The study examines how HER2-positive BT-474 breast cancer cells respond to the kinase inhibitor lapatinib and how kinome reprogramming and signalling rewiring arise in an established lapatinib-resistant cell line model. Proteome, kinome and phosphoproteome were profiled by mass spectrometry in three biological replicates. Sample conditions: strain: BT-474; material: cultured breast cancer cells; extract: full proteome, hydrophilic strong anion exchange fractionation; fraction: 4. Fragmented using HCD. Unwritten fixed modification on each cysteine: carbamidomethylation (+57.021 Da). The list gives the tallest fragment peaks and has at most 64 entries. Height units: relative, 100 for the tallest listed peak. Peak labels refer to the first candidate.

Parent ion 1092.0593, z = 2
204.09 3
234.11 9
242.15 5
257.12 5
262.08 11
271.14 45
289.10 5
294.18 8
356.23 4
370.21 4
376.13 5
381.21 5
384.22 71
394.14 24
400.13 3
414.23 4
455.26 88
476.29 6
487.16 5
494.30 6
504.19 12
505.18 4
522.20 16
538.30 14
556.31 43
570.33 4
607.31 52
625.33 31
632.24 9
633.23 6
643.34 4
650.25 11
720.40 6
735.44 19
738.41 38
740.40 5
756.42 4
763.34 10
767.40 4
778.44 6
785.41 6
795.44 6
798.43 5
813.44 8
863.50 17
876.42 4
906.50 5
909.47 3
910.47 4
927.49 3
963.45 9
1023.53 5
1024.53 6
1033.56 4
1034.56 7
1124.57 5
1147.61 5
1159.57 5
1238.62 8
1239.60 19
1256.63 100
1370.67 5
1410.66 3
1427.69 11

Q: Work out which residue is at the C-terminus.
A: The residue is asparagine (N).

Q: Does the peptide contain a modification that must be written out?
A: Yes. Modification(s): carbamylation on the N-terminus.

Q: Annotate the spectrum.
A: {"1256.63": "y11", "455.26": "b4", "384.22": "b3", "271.14": "b2", "556.31": "b5", "738.41": "b7-H2O", "625.33": "b6-H2O", "394.14": "y3", "1239.60": "y11-NH3", "522.20": "y4", "538.30": "b5-H2O", "504.19": "y4-H2O", "1427.69": "y13", "650.25": "y5", "262.08": "int. CT", "763.34": "y6", "632.24": "y5-H2O", "234.11": "y2", "963.45": "y8", "294.18": "int. PPV", "813.44": "b8", "1238.62": "y11-H2O", "1024.53": "b10", "494.30": "int. PPVSL", "633.23": "y5-NH3", "795.44": "b8-H2O", "289.10": "int. QC", "257.12": "int. QQ", "1159.57": "y10", "376.13": "y3-H2O", "381.21": "int. PPVS", "242.15": "int. QL", "1370.67": "y12", "643.34": "b6", "414.23": "int. QLAT", "370.21": "int. LQQ", "356.23": "a3", "876.42": "y7", "756.42": "b7", "927.49": "b9", "909.47": "b9-H2O", "1410.66": "y13-NH3"}

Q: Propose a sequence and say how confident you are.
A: [Carbamyl]-VQLATSIGNPPVSLLQQCTN [0.99]